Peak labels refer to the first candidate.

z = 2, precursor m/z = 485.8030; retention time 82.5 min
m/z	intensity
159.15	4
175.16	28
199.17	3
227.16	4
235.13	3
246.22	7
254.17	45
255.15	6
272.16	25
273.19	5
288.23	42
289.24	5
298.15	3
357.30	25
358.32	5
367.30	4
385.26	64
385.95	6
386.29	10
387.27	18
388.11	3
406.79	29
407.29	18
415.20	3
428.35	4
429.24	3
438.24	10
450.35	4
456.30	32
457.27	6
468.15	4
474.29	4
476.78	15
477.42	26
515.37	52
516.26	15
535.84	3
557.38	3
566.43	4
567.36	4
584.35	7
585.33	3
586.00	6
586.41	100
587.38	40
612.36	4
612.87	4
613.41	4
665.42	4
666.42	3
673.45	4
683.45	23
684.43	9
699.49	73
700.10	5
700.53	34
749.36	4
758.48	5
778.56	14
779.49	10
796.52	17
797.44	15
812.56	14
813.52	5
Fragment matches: 175.16 [y1] | 288.23 [y2] | 387.27 [y3] | 515.37 [y4] | 586.41 [y5] | 699.49 [y6] | 812.56 [y7] | 406.79 [y7++] | 450.35 [y8++] | 159.15 [b2] | 272.16 [b3] | 385.26 [b4] | 456.30 [b5] | 584.35 [b6] | 683.45 [b7] | 796.52 [b8] | 254.17 [b3-H2O] | 367.30 [b4-H2O] | 438.24 [b5-H2O] | 566.43 [b6-H2O] | 665.42 [b7-H2O] | 778.56 [b8-H2O] | 357.30 [a4] | 428.35 [a5] | 476.78 [p-H2O++] | 388.11 [y3 isotope] | 457.27 [b5 isotope] | 516.26 [y4 isotope] | 585.33 [b6 isotope] | 587.38 [y5 isotope] | 684.43 [b7 isotope] | 813.52 [y7 isotope]
Proposed sequence: ASIIAQVLR - secure
Mods: none | Calculated mass: 969.5971 Da | Precursor error: -5.8 ppm | Bonds covered: 8 of 8 | Organism: Prymnesium parvum | Stretches of unproven order: none

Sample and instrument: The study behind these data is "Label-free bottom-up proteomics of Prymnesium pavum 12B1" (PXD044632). Sample origin: Prymnesium parvum. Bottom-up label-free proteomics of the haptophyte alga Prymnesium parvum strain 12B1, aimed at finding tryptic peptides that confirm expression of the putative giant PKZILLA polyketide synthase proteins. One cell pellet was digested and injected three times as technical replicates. Sample conditions: strain: 12B1; material: lyophilized cell pellet; extract: tryptic peptides (urea/SDS lysate). Proteolytic enzyme: trypsin. Spectra from Orbitrap Fusion, fragmentation method CID. Expect fragment mass errors of up to 0.5 m/z.